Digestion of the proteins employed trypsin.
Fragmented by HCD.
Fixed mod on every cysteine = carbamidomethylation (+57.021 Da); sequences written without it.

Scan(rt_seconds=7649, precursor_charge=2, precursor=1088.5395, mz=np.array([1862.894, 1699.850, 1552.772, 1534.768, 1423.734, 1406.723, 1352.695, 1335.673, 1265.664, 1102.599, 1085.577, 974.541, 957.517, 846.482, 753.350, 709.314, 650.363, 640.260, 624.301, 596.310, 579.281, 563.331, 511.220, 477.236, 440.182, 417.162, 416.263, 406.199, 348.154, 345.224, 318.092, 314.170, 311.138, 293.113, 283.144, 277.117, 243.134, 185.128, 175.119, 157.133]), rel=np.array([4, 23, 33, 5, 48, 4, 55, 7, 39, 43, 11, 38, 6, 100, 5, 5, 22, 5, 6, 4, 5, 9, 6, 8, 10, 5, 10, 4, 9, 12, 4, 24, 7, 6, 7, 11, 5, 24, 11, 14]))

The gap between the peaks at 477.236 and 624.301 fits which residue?
The gap equals 147.065 and corresponds to phenylalanine (F), which has a residue mass of 147.068.

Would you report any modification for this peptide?
No modification to report.

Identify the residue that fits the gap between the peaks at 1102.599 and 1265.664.
Difference 163.065, in line with tyrosine (Y) (residue mass 163.063).

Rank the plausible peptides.
ALEYFEASYQQPVSFAGLR (confident)

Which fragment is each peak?
157.133 → a(2)
175.119 → y(1)
185.128 → b(2)
243.134 → internal LE
277.117 → internal FE
283.144 → internal YF-CO
293.113 → internal EY
311.138 → internal YF
314.170 → b(3)
345.224 → y(3)
348.154 → internal FEA
406.199 → internal LEY
416.263 → y(4)
440.182 → internal EYF
477.236 → b(4)
511.220 → internal YFEA
563.331 → y(5)
596.310 → a(5)
624.301 → b(5)
650.363 → y(6)
753.350 → b(6)
846.482 → y(8)
957.517 → y(9)-NH3
974.541 → y(9)
1085.577 → y(10)-NH3
1102.599 → y(10)
1265.664 → y(11)
1335.673 → y(12)-NH3
1352.695 → y(12)
1423.734 → y(13)
1534.768 → y(14)-H2O
1552.772 → y(14)
1699.850 → y(15)
1862.894 → y(16)

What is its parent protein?
Lytic murein transglycosylase (B9G79_12350, A0A1Z3NA02, Bdellovibrio bacteriovorus), residues 365 to 383.

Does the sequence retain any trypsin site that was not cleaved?
No missed sites.

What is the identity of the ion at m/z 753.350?
The signal at m/z 753.350 is annotated b(6): the first 6 residues (ALEYFE), charge 1+.